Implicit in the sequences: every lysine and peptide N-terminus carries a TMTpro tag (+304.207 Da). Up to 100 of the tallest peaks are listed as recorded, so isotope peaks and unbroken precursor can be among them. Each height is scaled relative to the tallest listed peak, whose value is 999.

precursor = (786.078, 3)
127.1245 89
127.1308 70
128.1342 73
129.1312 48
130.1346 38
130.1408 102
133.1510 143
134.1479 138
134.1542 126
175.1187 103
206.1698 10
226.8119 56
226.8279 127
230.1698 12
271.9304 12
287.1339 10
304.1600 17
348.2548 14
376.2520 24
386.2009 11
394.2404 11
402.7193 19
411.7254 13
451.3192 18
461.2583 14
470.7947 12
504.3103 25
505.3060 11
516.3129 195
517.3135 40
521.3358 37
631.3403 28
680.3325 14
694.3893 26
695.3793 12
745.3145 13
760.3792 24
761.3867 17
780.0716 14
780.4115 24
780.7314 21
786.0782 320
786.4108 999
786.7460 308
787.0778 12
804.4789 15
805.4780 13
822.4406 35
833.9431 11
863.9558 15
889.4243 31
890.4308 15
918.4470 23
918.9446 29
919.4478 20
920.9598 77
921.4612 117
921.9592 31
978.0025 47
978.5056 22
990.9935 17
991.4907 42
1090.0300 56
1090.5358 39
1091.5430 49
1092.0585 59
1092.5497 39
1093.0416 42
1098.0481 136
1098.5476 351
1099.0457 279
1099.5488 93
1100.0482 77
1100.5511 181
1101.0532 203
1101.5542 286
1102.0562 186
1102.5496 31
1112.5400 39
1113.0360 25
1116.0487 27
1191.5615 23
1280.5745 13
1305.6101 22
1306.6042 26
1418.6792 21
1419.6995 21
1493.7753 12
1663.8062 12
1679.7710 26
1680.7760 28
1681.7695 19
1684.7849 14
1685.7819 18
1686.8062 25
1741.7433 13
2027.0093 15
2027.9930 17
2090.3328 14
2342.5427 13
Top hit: AGAW(kyn)QVINYREEDLVER (90%)
PTMs: oxidation to kynurenine on W4; Theoretical neutral mass: 2355.2144 Da; Matched intensity: 34%; Neutral mass: 2355.212 Da; Order not shown by the fragments: G2-A3, V6-R10, L14-V15
Fragment annotation: [(786.08, "precursor^3+"), (516.31, "y4"), (133.15, "reporter ion"), (134.15, "reporter ion"), (134.15, "reporter ion"), (921.46, "b13^2+ isotope"), (175.12, "y1"), (130.14, "reporter ion"), (127.12, "reporter ion"), (920.96, "b13^2+"), (128.13, "reporter ion"), (127.13, "reporter ion"), (129.13, "reporter ion"), (517.31, "y4 isotope"), (130.13, "reporter ion"), (822.44, "b5"), (921.96, "b13^2+ 2nd isotope"), (889.42, "y7"), (918.94, "y14-17^2+ isotope"), (631.34, "y5"), (1306.60, "y10-17 isotope"), (694.39, "b4"), (504.31, "b3"), (780.41, "precursor-18^3+ isotope"), (760.38, "y6"), (376.25, "b1"), (1191.56, "y9-17"), (918.45, "y14-17^2+"), (1305.61, "y10-17"), (1418.68, "y11-17"), (919.45, "y14-17^2+ 2nd isotope"), (990.99, "y16^2+"), (304.16, "y2"), (761.39, "y6 isotope"), (890.43, "y7 isotope"), (780.07, "precursor-18^3+"), (348.25, "a1"), (386.20, "y3-17"), (287.13, "y2-17")]

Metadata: Protease used: trypsin. Spectra from Orbitrap Fusion Lumos.